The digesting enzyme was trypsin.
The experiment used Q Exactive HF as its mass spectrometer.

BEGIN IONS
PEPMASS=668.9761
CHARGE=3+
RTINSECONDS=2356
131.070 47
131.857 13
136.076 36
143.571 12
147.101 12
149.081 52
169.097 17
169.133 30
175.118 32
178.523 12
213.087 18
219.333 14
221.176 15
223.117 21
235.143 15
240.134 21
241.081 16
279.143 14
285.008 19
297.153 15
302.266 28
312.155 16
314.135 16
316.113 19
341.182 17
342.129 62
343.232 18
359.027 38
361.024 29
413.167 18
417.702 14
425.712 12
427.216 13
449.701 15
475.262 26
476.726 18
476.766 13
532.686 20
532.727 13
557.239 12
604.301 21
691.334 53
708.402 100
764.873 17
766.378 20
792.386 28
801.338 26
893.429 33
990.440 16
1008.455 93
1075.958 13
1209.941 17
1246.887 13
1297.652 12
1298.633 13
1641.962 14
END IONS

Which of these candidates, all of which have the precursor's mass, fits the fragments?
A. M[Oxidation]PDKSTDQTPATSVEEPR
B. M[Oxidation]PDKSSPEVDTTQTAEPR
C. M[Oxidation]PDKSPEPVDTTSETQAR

Best fit: C
The b and y ion matches total 1 for A, 1 for B and 9 for C.

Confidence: 98%
Ions assigned: 175.118 [y1] | 312.155 [internal-PVD] | 314.135 [internal-SPE] | 341.182 [internal-PDK] | 449.701 [b8++] | 475.262 [y4] | 557.239 [b5-H2O] | 604.301 [y5] | 691.334 [y6] | 792.386 [y7] | 801.338 [b7] | 893.429 [y8] | 990.440 [y9-H2O] | 1008.455 [y9]